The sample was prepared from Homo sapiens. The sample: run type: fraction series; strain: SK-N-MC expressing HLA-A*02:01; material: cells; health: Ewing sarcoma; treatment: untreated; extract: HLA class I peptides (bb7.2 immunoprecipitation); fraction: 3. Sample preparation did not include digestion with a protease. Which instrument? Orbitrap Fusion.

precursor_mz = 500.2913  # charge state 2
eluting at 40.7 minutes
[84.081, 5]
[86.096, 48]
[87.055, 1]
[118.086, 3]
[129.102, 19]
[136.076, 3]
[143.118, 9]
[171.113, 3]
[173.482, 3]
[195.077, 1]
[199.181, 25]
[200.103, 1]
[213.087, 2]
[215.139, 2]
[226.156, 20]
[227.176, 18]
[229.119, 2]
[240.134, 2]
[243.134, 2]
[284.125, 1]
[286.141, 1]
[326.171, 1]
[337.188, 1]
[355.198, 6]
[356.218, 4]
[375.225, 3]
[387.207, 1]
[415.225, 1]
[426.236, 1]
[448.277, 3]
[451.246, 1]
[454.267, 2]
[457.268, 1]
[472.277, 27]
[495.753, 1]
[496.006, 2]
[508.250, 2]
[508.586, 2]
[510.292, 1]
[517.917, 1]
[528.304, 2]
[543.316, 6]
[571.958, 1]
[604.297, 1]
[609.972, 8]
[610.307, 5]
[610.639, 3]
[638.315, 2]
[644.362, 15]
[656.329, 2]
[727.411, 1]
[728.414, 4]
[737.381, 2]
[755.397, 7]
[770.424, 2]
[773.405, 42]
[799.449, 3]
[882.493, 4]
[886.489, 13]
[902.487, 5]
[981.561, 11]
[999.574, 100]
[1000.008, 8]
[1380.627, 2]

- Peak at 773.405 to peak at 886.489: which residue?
  The peaks are 113.084 apart, matching leucine or isoleucine (L/I) with residue mass 113.084.

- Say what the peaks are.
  [(118.086, "y1"), (375.225, "y3"), (472.277, "y4"), (543.316, "y5"), (644.362, "y6"), (773.405, "y7"), (387.207, "y7^2+"), (886.489, "y8"), (227.176, "b2"), (356.218, "b3"), (457.268, "b4"), (528.304, "b5"), (882.493, "b8"), (229.119, "y2-H2O"), (454.267, "y4-H2O"), (755.397, "y7-H2O"), (510.292, "b5-H2O"), (199.181, "a2"), (999.574, "parent"), (215.139, "internal LE-CO"), (226.156, "internal PK"), (243.134, "internal LE"), (337.188, "internal PKE-H2O"), (355.198, "internal PKE"), (426.236, "internal APKE"), (84.081, "imm(K-NH3)"), (86.096, "imm(L/I)")]

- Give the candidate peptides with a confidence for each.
  1. ILETAPKEV | 99%

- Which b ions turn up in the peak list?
  b2, b3, b4, b5 and b8.

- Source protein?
  Ribosome-binding protein 1 (RRBP1, Q9P2E9), residues 169 to 177.

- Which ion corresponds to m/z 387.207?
  Ion: y7^2+. m/z: 387.207. Corresponds to the last 7 residues (ETAPKEV), charge 2+.